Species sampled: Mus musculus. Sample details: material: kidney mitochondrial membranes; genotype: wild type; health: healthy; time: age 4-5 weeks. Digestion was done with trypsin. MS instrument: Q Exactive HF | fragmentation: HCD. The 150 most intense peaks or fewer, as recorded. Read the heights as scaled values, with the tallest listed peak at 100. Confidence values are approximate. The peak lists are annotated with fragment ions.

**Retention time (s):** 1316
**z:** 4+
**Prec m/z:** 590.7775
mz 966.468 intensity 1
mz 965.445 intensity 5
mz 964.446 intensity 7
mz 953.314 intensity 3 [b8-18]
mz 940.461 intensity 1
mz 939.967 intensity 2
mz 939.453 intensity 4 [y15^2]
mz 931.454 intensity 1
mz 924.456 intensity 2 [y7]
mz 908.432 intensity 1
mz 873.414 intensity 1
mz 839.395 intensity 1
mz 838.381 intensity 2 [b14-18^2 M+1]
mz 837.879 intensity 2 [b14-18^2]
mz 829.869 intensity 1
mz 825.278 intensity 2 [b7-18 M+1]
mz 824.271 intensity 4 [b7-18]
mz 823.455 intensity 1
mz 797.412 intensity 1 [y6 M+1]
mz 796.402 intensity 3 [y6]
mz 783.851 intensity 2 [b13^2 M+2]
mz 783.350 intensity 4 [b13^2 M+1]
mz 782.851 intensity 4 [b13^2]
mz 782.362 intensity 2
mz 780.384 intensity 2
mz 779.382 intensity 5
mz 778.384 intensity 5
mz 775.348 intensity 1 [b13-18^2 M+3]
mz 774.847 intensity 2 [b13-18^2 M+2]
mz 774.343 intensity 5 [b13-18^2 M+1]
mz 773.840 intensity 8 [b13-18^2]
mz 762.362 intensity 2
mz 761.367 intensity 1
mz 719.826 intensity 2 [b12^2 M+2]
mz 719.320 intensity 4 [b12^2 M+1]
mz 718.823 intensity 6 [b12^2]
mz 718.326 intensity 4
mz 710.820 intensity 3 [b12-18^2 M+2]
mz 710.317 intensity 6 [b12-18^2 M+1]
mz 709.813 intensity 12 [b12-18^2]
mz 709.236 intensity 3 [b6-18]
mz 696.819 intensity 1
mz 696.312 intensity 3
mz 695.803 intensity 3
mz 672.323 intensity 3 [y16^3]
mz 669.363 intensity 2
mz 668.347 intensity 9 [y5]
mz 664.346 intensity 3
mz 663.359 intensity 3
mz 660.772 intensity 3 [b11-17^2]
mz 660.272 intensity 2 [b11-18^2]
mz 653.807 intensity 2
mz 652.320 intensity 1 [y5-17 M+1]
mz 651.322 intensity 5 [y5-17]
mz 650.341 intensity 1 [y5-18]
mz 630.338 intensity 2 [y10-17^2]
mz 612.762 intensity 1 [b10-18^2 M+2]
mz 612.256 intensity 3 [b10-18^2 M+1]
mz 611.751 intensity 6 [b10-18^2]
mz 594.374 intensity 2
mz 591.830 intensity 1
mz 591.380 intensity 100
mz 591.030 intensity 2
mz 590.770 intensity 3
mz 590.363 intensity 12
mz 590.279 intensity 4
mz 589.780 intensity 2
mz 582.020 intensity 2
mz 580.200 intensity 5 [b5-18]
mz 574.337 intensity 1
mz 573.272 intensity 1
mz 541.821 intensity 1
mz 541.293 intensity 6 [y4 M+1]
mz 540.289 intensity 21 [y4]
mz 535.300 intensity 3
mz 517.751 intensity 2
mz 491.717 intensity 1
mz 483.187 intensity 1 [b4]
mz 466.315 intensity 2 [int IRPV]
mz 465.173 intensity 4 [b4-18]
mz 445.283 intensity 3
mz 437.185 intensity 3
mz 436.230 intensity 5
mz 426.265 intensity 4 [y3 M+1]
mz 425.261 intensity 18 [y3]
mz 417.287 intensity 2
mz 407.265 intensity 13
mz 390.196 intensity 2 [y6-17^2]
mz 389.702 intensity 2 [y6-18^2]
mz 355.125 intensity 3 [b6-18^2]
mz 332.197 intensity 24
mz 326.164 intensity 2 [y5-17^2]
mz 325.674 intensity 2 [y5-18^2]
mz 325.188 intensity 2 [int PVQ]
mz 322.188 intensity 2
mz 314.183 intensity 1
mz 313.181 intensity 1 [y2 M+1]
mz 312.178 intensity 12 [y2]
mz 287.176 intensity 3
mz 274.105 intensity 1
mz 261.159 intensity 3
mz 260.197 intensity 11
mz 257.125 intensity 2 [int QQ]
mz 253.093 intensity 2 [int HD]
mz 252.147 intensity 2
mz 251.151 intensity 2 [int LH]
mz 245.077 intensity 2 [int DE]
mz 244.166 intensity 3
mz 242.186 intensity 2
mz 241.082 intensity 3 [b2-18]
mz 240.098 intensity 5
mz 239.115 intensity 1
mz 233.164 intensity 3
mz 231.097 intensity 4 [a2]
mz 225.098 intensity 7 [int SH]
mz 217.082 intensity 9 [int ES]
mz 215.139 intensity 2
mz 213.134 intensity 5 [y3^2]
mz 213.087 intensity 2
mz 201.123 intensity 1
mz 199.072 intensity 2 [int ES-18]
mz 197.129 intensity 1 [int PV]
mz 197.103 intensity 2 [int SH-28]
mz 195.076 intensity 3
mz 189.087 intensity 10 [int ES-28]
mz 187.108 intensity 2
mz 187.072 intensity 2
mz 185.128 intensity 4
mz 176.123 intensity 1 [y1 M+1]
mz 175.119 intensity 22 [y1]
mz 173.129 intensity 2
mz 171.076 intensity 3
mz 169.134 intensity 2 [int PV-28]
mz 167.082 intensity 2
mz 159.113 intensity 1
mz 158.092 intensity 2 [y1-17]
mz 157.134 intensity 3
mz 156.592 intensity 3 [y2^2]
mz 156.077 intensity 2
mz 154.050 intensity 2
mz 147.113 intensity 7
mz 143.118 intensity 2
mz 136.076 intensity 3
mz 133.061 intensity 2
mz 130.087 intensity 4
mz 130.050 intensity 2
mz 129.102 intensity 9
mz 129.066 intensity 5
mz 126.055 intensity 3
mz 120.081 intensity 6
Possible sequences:
1. EESHDEDEIRPVQQQDLHR (99%)
Mods: none | Elemental formula: C96H150N32O38 | Calculated mass: 2359.0789 Da | Error: +0.9 ppm | Intensity explained: 44% | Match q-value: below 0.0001 | Protein match: Outer mitochondrial transmembrane helix translocase (Atad1, Q9D5T0) | Residues: 320-338 | Organism: Mus musculus | Specificity: one end was not made by the enzyme